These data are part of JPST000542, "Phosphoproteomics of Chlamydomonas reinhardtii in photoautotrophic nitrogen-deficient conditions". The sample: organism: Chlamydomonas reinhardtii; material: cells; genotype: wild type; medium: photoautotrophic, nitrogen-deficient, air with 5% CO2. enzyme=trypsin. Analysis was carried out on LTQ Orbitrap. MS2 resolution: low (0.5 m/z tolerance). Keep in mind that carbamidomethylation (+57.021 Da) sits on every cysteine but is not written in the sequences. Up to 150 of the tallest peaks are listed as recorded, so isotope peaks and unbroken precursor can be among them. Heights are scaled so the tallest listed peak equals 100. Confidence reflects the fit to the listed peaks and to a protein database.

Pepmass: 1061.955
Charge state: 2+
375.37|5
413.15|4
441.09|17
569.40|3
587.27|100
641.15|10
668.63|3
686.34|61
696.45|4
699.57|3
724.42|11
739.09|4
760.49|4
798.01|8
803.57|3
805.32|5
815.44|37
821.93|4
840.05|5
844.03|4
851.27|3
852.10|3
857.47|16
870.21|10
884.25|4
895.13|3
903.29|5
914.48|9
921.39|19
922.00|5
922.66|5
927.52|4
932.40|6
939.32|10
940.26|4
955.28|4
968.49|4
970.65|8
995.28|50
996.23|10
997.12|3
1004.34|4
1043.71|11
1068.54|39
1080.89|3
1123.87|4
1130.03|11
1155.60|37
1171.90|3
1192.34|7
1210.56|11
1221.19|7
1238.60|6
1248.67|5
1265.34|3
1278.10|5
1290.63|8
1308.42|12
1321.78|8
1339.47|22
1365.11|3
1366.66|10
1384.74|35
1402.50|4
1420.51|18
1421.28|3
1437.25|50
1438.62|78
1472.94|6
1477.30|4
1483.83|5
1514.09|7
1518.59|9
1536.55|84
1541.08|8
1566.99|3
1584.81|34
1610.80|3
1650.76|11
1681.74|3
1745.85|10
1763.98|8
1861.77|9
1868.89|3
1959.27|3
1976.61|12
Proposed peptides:
1. (ac)-S(ph)EAEAETQSGPVEVPDIDK (0.99)
Molecular formula: C85H136N21O40P | Calculated mass: 2121.8991 Da | Bonds covered: 13 of 18 | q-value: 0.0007
Fragment ions: 375.37 = y3, 441.09 = b4-H3PO4, 587.27 = y5, 641.15 = b6-H3PO4, 686.34 = y6, 739.09 = b6, 815.44 = y7, 840.05 = b7, 857.47 = y16++, 870.21 = b8-H3PO4, 914.48 = y8, 968.49 = b8, 1068.54 = y10, 1155.60 = y11, 1192.34 = b11-NH3, 1210.56 = b12-H3PO4, 1290.63 = b12-H2O, 1308.42 = b12, 1339.47 = b13-H3PO4, 1366.66 = y13-H2O, 1384.74 = y13, 1420.51 = b13-NH3, 1437.25 = b13, 1438.62 = b14-H3PO4, 1518.59 = b14-H2O, 1536.55 = b14, 1584.81 = y15, 1650.76 = b16-H3PO4, 1763.98 = b17-H3PO4, 1861.77 = b17, 1976.61 = b18